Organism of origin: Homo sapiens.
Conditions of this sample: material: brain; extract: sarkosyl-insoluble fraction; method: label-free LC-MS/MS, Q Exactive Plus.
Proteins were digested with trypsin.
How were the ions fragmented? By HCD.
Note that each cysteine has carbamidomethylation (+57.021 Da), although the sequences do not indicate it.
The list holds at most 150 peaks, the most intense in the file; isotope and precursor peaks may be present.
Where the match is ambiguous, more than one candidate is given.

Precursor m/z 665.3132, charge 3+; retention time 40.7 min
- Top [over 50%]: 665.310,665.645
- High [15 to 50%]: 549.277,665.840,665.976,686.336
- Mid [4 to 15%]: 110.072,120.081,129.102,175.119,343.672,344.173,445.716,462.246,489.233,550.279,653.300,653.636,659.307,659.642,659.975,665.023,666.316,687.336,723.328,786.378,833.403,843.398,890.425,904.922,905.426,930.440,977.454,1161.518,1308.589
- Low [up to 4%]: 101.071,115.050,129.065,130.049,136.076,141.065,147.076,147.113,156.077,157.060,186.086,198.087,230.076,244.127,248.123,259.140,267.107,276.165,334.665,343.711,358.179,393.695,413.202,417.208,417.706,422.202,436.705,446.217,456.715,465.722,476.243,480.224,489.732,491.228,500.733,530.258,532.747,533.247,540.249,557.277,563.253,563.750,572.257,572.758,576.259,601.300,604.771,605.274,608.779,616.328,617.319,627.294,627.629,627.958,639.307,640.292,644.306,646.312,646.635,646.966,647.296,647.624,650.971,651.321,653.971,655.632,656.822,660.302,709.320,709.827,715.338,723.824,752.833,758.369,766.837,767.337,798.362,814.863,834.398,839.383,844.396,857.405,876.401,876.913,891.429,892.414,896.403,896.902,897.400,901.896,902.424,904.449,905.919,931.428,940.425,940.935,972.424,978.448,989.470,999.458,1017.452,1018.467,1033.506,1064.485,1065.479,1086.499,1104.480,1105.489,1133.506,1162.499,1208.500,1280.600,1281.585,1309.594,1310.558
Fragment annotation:
mz,ion
101.07,internal GA-CO
110.07,Imm-H
115.05,b2
120.08,Imm-F
129.07,internal GA
175.12,y1
186.09,b3
259.14,y2-NH3
276.17,y2
334.67,y5-H2O^2
343.67,y5^2
344.17,y5^2 isotope
358.18,b9^2
393.70,b10^2
413.20,b11-H2O^2
417.21,y6^2
417.71,y6^2 isotope
422.20,b11^2
436.71,y7-H2O^2
445.72,y7^2
446.22,y7^2 isotope
456.72,b12-H2O^2
462.25,y3
465.72,b12^2
480.22,y8-H2O^2
489.23,y8^2
489.73,y8^2 isotope
532.75,y9^2
533.25,y9^2 isotope
540.25,b7-NH3
549.28,y4
550.28,y4 isotope
557.28,b7
572.26,b15-H2O^2
572.76,b15-H2O^2 isotope
576.26,y10^2
604.77,y11^2
605.27,y11^2 isotope
627.29,y19^3
627.63,y19^3 isotope
627.96,y19^3 2nd isotope
640.29,y12^2
644.31,b8
659.31,p-H2O^3
659.64,p-H2O^3 isotope
659.98,p-H2O^3 2nd isotope
665.31,p^3
665.65,p^3 isotope
665.98,p^3 2nd isotope
666.32,p^3 3rd isotope
686.34,y5
687.34,y5 isotope
715.34,b9
723.33,b17^2
723.82,b17^2 isotope
766.84,b18^2
767.34,b18^2 isotope
786.38,b10
833.40,y6
834.40,y6 isotope
839.38,y16-NH3^2
843.40,b11
844.40,b11 isotope
876.40,y17^2
890.43,y7
891.43,y7 isotope
896.40,y18-NH3^2
896.90,y18-NH3^2 isotope
897.40,y18-NH3^2 2nd isotope
901.90,b20-NH3^2
904.92,y18^2
905.43,y18^2 isotope
930.44,b12
931.43,y19-H2O^2
977.45,y8
989.47,a13
999.46,b13-H2O
1017.45,b13
1064.49,y9
1086.50,b14-H2O
1133.51,y10-H2O
1161.52,b15
1280.60,a16
1308.59,b16
1309.59,b16 isotope
Best candidate: GGAGGTRSAAGSSSGFHSWTR, high, 99%
Modifications: none
Chemical formula: C82H124N30O29
Theoretical neutral mass: 1992.9150 Da
Error: +1.4 ppm
Bonds covered: 17 of 20
Observed mass: 1992.918 Da
Residues whose order the peaks leave open: G5-R7